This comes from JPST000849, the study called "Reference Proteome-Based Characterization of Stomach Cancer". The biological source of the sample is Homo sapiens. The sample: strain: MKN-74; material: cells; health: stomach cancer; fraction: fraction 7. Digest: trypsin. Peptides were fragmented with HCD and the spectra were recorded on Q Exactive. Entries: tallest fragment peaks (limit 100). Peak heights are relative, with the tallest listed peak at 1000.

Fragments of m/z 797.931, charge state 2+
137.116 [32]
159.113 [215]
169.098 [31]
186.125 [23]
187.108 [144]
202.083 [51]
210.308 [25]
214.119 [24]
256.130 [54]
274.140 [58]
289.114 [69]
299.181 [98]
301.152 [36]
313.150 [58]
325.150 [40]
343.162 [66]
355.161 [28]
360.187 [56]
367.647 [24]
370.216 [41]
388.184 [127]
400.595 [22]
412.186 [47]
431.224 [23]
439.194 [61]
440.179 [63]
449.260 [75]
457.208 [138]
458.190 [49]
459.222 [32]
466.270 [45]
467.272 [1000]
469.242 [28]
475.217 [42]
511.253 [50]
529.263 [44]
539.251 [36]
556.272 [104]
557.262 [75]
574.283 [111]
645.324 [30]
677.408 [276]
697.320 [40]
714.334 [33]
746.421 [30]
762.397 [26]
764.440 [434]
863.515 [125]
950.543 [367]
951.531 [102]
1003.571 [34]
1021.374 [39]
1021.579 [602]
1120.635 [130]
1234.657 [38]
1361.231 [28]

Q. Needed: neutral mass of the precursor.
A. Neutral mass = 2 × (m/z − 1.00728) = 1593.847 Da.

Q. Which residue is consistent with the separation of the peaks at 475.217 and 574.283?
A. Subtraction gives 99.066, which matches the residue mass of valine (V) (99.068).

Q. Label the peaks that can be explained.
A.
ion	m/z
y(1)-H2O	137.116
a(2)	159.113
b(2)-H2O	169.098
internal NV-CO	186.125
b(2)	187.108
internal SN	202.083
internal NV	214.119
b(3)-H2O	256.130
b(3)	274.140
internal SSN	289.114
y(3)	299.181
internal SNV	301.152
internal PAGS	313.150
b(4)-H2O	343.162
y(4)	370.216
internal VSSN	388.184
y(5)-H2O	449.260
b(5)-H2O	457.208
b(5)-NH3	458.190
y(5)	467.272
b(5)	475.217
b(6)-H2O	556.272
b(6)-NH3	557.262
b(6)	574.283
b(7)	645.324
y(7)	677.408
y(8)	764.440
y(9)	863.515
y(10)	950.543
y(11)-H2O	1003.571
y(11)	1021.579
y(12)	1120.635

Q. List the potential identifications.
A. SVSSNVASVSPIPAGSK(+8.01), 99%

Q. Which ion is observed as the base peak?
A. The peak at m/z 467.272 comes from y(5), that is, the last 5 residues (PAGSK), charge 1+.

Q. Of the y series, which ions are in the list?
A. y3, y4, y5, y7, y8, y9, y10, y11 and y12.